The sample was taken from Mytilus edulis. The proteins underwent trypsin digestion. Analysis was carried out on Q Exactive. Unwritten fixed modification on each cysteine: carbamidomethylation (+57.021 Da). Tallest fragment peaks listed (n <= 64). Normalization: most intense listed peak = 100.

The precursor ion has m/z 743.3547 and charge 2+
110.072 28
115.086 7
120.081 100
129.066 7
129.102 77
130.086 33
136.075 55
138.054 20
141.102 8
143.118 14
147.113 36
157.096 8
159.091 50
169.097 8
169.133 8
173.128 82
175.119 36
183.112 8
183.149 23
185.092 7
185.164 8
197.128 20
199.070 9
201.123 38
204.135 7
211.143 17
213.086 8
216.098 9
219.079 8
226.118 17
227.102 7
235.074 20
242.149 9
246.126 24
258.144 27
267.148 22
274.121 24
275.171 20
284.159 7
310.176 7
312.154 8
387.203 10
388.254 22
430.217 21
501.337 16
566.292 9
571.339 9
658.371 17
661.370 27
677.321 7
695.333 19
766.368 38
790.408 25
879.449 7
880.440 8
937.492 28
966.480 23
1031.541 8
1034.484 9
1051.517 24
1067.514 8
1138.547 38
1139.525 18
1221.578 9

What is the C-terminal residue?
K, that is, lysine.

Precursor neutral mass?
Neutral mass: 1484.695 Da; formula: (m/z − 1.00728) × 2.

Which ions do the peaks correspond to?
{"F immonium": 120.081, "y1-18": 129.102, "y1-17": 130.086, "y1": 147.113, "a2": 173.128, "b2-18": 183.112, "b2": 201.123, "int. M[Oxidation]S": 235.074, "int. LQ": 242.149, "int. CL-28": 246.126, "y2-17": 258.144, "int. CL": 274.121, "y2": 275.171, "b3-64": 284.159, "y6-17^2+": 387.203, "y3": 388.254, "y4": 501.337, "y5": 661.370, "y6": 790.408, "y7": 937.492, "y8-17": 1034.484, "y8": 1051.517, "y9": 1138.547}

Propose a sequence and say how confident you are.
SLM[Oxidation]SNFECLLQK (99%)

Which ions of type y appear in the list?
y1, y2, y3, y4, y5, y6, y7, y8 and y9.

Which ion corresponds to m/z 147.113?
The signal at m/z 147.113 corresponds to y1, namely the last residue (K), charge 1+.

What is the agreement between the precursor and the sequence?
Against the calculated m/z of 743.3574, the error is -3.7 ppm.

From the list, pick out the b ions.
b2.